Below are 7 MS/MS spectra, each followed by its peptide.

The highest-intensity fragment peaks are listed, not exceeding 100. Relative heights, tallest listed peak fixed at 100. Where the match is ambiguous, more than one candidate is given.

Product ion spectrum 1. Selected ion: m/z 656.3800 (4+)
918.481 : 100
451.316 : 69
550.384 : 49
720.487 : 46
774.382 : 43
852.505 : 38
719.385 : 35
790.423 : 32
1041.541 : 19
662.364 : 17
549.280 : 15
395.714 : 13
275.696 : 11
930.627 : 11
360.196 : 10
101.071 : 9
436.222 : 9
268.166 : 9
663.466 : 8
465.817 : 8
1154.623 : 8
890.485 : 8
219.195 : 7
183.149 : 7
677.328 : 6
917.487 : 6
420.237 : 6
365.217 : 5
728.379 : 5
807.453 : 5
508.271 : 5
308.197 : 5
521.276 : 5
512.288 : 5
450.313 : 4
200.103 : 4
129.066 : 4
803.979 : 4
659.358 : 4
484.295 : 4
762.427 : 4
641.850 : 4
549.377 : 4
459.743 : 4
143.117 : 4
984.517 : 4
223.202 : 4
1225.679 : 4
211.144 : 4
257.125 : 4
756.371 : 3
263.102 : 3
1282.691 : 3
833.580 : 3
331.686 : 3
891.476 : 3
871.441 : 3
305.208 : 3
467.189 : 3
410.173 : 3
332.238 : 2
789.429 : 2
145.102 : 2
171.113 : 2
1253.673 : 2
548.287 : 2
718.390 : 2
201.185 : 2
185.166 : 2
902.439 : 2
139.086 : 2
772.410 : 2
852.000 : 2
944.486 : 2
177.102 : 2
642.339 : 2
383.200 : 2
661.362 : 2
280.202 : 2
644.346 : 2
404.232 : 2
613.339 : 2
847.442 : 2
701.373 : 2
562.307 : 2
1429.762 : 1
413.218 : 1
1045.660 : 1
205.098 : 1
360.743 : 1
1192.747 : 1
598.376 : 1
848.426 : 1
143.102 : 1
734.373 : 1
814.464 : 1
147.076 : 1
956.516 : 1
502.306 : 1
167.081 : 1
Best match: [+304.2054]-DELGAQPPLGFFDPLGLVK[+304.2054] isolated at M+1
Posterior probability: 99%
Mods: an iTRAQ 8-plex tag on the N-terminus and an iTRAQ 8-plex tag on K19 | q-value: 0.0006 | Residues whose order the peaks leave open: P8-L9
Annotated peaks: 451.316 -> y1, 550.384 -> y2, 275.696 -> y2 2+, 663.466 -> y3, 332.238 -> y3 2+, 720.487 -> y4, 360.743 -> y4 2+, 833.580 -> y5, 930.627 -> y6, 465.817 -> y6 2+, 1045.660 -> y7, 803.979 -> y12 2+, 852.505 -> y13 2+, 420.237 -> b1, 549.280 -> b2, 662.364 -> b3, 719.385 -> b4, 790.423 -> b5, 918.481 -> b6, 1225.679 -> b9, 1282.691 -> b10, 1429.762 -> b11, 644.346 -> b3-H2O, 701.373 -> b4-H2O, 772.410 -> b5-H2O, 762.427 -> a5, 890.485 -> a6, 129.066 -> int(GA), 143.117 -> int(LG-CO), 171.113 -> int(LG), 177.102 -> int(GF-CO), 183.149 -> int(PL-CO), 200.103 -> int(AQ), 205.098 -> int(GF), 211.144 -> int(PL), 257.125 -> int(GAQ), 263.102 -> int(FD), 268.166 -> int(PLG), 308.197 -> int(PPL), 365.217 -> int(PPLG), 410.173 -> int(FFD), 467.189 -> int(GFFD), 512.288 -> int(PPLGF), 659.358 -> int(PPLGFF), 677.328 -> int(PLGFFD), 101.071 -> immonium Q

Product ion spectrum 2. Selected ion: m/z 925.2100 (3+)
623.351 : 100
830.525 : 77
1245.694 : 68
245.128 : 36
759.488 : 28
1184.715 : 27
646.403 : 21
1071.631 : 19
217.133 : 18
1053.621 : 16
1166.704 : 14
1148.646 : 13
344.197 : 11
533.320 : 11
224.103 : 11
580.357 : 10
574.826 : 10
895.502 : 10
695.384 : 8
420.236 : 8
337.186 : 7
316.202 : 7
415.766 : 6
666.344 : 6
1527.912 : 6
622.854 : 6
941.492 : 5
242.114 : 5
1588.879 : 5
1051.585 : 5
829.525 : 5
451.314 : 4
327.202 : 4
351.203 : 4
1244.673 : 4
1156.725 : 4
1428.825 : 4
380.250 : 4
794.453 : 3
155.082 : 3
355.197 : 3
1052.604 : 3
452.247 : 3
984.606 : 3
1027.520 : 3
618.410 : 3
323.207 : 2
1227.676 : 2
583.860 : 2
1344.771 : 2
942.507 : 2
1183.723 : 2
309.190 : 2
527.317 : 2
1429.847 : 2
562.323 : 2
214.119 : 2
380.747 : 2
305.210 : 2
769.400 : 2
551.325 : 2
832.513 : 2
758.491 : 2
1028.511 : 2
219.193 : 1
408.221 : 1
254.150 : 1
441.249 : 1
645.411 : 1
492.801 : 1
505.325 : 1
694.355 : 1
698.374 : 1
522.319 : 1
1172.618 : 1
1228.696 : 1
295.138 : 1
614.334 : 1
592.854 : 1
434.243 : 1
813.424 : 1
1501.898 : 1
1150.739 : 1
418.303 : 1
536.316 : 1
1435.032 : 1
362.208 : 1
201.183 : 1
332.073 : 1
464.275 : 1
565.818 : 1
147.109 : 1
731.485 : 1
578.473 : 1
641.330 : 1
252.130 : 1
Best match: [+304.2054]-DIILAPGSIPFVPPGVTVDEK[+304.2054] isolated at M+1
Posterior probability: 99%
Mods: an iTRAQ 8-plex tag on the N-terminus and an iTRAQ 8-plex tag on K21 | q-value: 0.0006 | Residues whose order the peaks leave open: P6-G7, P10-F11, G15-V16
Annotated peaks: 451.314 -> y1, 580.357 -> y2, 695.384 -> y3, 794.453 -> y4, 895.502 -> y5, 1051.585 -> y7, 1148.646 -> y8, 574.826 -> y8 2+, 1245.694 -> y9, 623.351 -> y9 2+, 1344.771 -> y10, 1588.879 -> y12, 420.236 -> b1, 533.320 -> b2, 646.403 -> b3, 759.488 -> b4, 830.525 -> b5, 984.606 -> b7, 1071.631 -> b8, 1184.715 -> b9, 1428.825 -> b11, 1527.912 -> b12, 565.818 -> y8-H2O 2+, 1227.676 -> y9-H2O, 1053.621 -> b8-H2O, 1166.704 -> b9-H2O, 505.325 -> a2, 618.410 -> a3, 1156.725 -> a9, 155.082 -> int(PG), 217.133 -> int(PF-CO), 224.103 -> int(PGS-H2O), 242.114 -> int(PGS), 245.128 -> int(PF), 254.150 -> int(PGV), 344.197 -> int(PFV), 351.203 -> int(VPPG), 355.197 -> int(PGSI), 441.249 -> int(PFVP), 452.247 -> int(PGSIP), 305.210 -> tag ion

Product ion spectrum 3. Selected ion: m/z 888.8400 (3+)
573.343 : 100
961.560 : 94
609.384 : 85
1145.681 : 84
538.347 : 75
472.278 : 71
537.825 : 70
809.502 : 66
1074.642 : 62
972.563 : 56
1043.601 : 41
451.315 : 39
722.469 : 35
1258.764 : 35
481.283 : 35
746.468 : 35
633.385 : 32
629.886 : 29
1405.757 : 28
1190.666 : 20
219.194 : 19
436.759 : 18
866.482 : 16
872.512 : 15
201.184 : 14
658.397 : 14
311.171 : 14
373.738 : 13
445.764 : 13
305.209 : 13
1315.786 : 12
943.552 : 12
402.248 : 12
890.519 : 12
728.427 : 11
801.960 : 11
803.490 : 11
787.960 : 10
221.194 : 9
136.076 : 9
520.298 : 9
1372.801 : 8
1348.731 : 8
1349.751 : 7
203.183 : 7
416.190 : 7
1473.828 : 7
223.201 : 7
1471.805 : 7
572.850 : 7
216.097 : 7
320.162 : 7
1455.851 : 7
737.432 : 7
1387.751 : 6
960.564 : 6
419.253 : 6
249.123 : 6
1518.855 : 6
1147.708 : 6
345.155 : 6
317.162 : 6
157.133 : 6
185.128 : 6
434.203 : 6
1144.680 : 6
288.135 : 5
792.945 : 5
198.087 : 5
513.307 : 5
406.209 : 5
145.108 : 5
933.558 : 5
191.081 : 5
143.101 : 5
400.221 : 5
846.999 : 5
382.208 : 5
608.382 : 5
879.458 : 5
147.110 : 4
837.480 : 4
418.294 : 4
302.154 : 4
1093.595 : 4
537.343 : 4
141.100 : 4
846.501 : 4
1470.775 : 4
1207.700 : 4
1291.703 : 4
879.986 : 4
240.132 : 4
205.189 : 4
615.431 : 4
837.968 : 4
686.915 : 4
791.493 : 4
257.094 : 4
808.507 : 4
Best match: [+304.2054]-NTIIGSAIAIGGTFAYSLASK[+304.2054] isolated at M+1
Posterior probability: 99%
Mods: an iTRAQ 8-plex tag on the N-terminus and an iTRAQ 8-plex tag on K21 | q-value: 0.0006 | Residues whose order the peaks leave open: none
Annotated peaks: 451.315 -> y1, 538.347 -> y2, 609.384 -> y3, 722.469 -> y4, 809.502 -> y5, 972.563 -> y6, 1043.601 -> y7, 1190.666 -> y8, 1291.703 -> y9, 1348.731 -> y10, 1405.757 -> y11, 1518.855 -> y12, 419.253 -> b1, 520.298 -> b2, 633.385 -> b3, 746.468 -> b4, 803.490 -> b5, 890.519 -> b6, 961.560 -> b7, 1074.642 -> b8, 1145.681 -> b9, 1258.764 -> b10, 1315.786 -> b11, 1372.801 -> b12, 791.493 -> y5-H2O, 1387.751 -> y11-H2O, 872.512 -> b6-H2O, 943.552 -> b7-H2O, 1455.851 -> b13-H2O, 933.558 -> a7, 157.133 -> int(AI-CO), 185.128 -> int(AI), 198.087 -> int(GSA-H2O), 216.097 -> int(GSA), 249.123 -> int(TF), 320.162 -> int(TFA), 136.076 -> immonium Y, 305.209 -> tag ion

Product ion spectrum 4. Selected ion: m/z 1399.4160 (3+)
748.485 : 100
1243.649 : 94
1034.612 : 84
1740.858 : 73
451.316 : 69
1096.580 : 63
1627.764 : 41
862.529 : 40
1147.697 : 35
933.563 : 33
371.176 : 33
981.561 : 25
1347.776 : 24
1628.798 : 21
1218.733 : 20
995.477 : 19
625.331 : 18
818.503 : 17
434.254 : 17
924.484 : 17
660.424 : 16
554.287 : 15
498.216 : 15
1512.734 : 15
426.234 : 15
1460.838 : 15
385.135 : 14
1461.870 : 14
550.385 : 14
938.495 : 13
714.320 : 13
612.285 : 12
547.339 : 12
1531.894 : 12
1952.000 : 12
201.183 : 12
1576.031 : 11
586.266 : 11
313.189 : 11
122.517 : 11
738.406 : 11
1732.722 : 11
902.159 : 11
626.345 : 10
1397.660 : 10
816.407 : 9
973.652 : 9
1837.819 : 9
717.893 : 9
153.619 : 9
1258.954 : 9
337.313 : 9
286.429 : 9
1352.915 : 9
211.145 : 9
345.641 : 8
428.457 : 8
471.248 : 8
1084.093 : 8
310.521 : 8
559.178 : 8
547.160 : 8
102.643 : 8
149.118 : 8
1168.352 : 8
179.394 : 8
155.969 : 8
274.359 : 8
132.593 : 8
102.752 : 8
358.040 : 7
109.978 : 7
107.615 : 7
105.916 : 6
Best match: [+304.2054]-ELLSAYDFPGDDIPIC[+57.0215]PGSALQAIEAITANPTVK[+304.2054] isolated at M+1
Posterior probability: 95%
Mods: an iTRAQ 8-plex tag on the N-terminus, carbamidomethylation on C16 and an iTRAQ 8-plex tag on K34 | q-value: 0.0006 | Residues whose order the peaks leave open: S4-Y6, P9-D12, P14-Q22, A23-I24, P31-T32
Annotated peaks: 451.316 -> y1, 550.385 -> y2, 748.485 -> y4, 862.529 -> y5, 933.563 -> y6, 1034.612 -> y7, 1147.697 -> y8, 1218.733 -> y9, 1347.776 -> y10, 1531.894 -> y12, 434.254 -> b1, 547.339 -> b2, 660.424 -> b3, 981.561 -> b6, 1096.580 -> b7, 1243.649 -> b8, 1627.764 -> b12, 1740.858 -> b13, 211.145 -> int(IP), 313.189 -> int(ALQ), 371.176 -> int(PIC[+57.0215]), 385.135 -> int(PGDD), 426.234 -> int(PGSAL), 498.216 -> int(PGDDI)

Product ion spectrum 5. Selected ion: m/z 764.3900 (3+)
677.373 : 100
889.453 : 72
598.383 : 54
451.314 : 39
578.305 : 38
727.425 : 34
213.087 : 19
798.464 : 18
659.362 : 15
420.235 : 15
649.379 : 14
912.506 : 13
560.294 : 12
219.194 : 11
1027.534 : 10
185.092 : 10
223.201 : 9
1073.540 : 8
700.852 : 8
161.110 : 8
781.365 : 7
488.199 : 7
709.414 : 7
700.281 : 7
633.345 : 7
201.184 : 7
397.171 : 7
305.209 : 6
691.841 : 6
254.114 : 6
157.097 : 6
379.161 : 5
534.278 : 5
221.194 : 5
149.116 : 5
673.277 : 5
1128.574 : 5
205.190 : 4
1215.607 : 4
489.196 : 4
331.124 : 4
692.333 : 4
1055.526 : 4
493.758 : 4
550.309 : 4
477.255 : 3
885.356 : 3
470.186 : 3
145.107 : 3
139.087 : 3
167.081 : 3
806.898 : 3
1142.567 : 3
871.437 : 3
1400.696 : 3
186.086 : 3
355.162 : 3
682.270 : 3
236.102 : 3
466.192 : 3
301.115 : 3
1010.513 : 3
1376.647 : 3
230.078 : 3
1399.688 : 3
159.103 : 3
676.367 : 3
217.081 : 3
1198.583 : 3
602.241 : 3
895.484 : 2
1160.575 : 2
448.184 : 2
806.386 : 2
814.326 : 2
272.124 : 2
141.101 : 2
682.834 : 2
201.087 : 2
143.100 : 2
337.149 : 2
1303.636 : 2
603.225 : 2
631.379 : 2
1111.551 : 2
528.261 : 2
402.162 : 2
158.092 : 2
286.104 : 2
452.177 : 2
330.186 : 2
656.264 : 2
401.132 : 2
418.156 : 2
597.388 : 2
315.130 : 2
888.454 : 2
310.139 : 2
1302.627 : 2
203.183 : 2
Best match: [+304.2054]-DGTVPDPSSTDNAEFK[+304.2054] isolated at M+3
Posterior probability: 99%
Mods: an iTRAQ 8-plex tag on the N-terminus and an iTRAQ 8-plex tag on K16 | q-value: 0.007 | Residues whose order the peaks leave open: P5-D6
Annotated peaks: 451.314 -> y1, 598.383 -> y2, 727.425 -> y3, 798.464 -> y4, 912.506 -> y5, 1027.534 -> y6, 1128.574 -> y7, 1215.607 -> y8, 1302.627 -> y9, 1399.688 -> y10, 806.386 -> y12 2+, 420.235 -> b1, 477.255 -> b2, 578.305 -> b3, 677.373 -> b4, 889.453 -> b6, 1073.540 -> b8, 1160.575 -> b9, 1376.647 -> b11, 709.414 -> y3-H2O, 895.484 -> y5-NH3, 1010.513 -> y6-NH3, 1111.551 -> y7-NH3, 1198.583 -> y8-NH3, 691.841 -> y10-NH3 2+, 560.294 -> b3-H2O, 659.362 -> b4-H2O, 871.437 -> b6-H2O, 1055.526 -> b8-H2O, 1142.567 -> b9-H2O, 550.309 -> a3, 649.379 -> a4, 157.097 -> int(PS-CO), 158.092 -> int(NA-CO), 167.081 -> int(PS-H2O), 185.092 -> int(PS), 186.086 -> int(NA), 201.087 -> int(AE), 213.087 -> int(PD), 217.081 -> int(TD), 230.078 -> int(DN), 254.114 -> int(PSS-H2O), 272.124 -> int(PSS), 301.115 -> int(DNA), 310.139 -> int(PDP), 315.130 -> int(NAE), 331.124 -> int(TDN), 397.171 -> int(PDPS), 402.162 -> int(TDNA), 418.156 -> int(STDN), 488.199 -> int(PSSTD), 602.241 -> int(PSSTDN), 305.209 -> tag ion, 1303.636 -> y9 isotope, 1400.696 -> y10 isotope

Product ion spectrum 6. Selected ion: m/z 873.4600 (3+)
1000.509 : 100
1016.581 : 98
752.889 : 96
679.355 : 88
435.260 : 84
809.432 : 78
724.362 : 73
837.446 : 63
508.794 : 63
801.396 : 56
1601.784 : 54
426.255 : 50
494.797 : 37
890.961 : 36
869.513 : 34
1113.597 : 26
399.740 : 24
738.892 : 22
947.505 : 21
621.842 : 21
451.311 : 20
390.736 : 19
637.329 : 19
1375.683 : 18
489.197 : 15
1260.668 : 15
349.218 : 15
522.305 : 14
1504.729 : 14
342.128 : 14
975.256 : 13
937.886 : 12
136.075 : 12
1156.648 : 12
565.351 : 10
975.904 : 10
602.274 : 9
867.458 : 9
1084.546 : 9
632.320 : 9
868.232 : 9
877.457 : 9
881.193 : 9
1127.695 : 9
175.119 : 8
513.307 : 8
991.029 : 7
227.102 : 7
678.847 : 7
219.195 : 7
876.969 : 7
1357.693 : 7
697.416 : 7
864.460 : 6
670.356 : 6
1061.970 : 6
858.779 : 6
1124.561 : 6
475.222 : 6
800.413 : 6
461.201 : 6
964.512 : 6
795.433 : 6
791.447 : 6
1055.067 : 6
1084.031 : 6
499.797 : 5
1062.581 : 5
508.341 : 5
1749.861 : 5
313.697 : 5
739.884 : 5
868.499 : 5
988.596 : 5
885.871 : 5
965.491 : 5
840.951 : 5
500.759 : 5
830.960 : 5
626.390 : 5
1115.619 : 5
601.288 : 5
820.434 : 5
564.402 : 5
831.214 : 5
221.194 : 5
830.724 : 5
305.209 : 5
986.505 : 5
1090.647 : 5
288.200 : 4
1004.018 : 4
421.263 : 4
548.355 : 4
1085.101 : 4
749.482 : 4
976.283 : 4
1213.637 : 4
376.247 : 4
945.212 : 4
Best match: [+304.2054]-AHLATAFPEDFLYLSDAYIR isolated at M+1
Posterior probability: 99%
Mods: an iTRAQ 8-plex tag on the N-terminus | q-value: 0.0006 | Residues whose order the peaks leave open: A17-Y18
Annotated peaks: 175.119 -> y1, 288.200 -> y2, 522.305 -> y4, 637.329 -> y5, 724.362 -> y6, 837.446 -> y7, 1000.509 -> y8, 500.759 -> y8 2+, 1113.597 -> y9, 1260.668 -> y10, 1375.683 -> y11, 1504.729 -> y12, 1601.784 -> y13, 801.396 -> y13 2+, 376.247 -> b1, 513.307 -> b2, 626.390 -> b3, 313.697 -> b3 2+, 349.218 -> b4 2+, 399.740 -> b5 2+, 869.513 -> b6, 435.260 -> b6 2+, 1016.581 -> b7, 508.794 -> b7 2+, 621.842 -> b9 2+, 1357.693 -> b10, 679.355 -> b10 2+, 752.889 -> b11 2+, 809.432 -> b12 2+, 890.961 -> b13 2+, 947.505 -> b14 2+, 991.029 -> b15 2+, 390.736 -> b5-H2O 2+, 426.255 -> b6-H2O 2+, 670.356 -> b10-H2O 2+, 227.102 -> int(PE), 342.128 -> int(PED), 489.197 -> int(FPED), 136.075 -> immonium Y

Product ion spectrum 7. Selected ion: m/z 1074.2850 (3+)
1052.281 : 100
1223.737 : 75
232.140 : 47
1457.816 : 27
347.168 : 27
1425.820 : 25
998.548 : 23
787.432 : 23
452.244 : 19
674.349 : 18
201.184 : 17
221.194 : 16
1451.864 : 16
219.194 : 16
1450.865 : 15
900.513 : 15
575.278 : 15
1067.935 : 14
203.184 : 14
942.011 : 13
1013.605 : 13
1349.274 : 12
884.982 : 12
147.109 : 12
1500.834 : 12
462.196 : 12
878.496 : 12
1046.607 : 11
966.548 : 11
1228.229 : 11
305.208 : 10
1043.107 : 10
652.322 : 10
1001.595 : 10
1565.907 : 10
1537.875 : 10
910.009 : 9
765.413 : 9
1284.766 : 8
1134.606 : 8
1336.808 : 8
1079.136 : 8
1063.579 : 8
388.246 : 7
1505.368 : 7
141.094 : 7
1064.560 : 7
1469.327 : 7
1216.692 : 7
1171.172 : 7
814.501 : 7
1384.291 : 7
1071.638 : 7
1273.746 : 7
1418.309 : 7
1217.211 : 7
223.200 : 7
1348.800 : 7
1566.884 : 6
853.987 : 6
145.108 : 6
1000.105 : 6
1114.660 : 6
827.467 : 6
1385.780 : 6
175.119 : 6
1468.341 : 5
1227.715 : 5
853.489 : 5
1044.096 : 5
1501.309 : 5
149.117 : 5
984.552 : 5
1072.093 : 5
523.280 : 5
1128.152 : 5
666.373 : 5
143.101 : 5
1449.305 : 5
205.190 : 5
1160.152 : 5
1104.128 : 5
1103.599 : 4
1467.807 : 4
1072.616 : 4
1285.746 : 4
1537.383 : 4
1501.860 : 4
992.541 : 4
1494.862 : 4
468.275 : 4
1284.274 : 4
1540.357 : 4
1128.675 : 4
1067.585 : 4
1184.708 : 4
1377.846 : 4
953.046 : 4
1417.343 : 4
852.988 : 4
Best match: [+304.2054]-M[+15.9949]AELLNAASK[+304.2054]DNLPLLIIVIDN[+0.9840]GR isolated at M+2
Posterior probability: 90%
Mods: an iTRAQ 8-plex tag on the N-terminus, oxidation on M1, an iTRAQ 8-plex tag on K10 and deamidation on N22 | Residues whose order the peaks leave open: S9-K10, P14-L15
Annotated peaks: 175.119 -> y1, 232.140 -> y2, 347.168 -> y3, 462.196 -> y4, 575.278 -> y5, 674.349 -> y6, 787.432 -> y7, 900.513 -> y8, 1013.605 -> y9, 1223.737 -> y11, 1336.808 -> y12, 1450.865 -> y13, 1565.907 -> y14, 1043.107 -> y16 2+, 1171.172 -> y19 2+, 1227.715 -> y20 2+, 1284.274 -> y21 2+, 1348.800 -> y22 2+, 1384.291 -> y23 2+, 452.244 -> b1, 523.280 -> b2, 652.322 -> b3, 765.413 -> b4, 878.496 -> b5, 992.541 -> b6, 1063.579 -> b7, 1134.606 -> b8, 827.467 -> b10 2+, 884.982 -> b11 2+, 942.011 -> b12 2+, 998.548 -> b13 2+, 1160.152 -> b16 2+, 1216.692 -> b17 2+, 814.501 -> b5-CH4SO, 1052.281 -> prec-CH4SO 3+, 1067.935 -> prec-NH3 3+, 1284.766 -> y21 2+ isotope, 1451.864 -> y13 isotope

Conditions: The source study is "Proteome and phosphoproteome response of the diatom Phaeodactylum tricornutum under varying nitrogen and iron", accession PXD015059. Sample from Phaeodactylum tricornutum. The diatom Phaeodactylum tricornutum was grown under varying iron levels over a diel cycle, or under short-term nitrogen changes with different nitrogen sources. The proteome and phosphoproteome were profiled with iTRAQ labelling to find phosphorylation changes tied to nutrient status. The peptides result from digestion with trypsin. Instrument | LTQ Orbitrap Velos.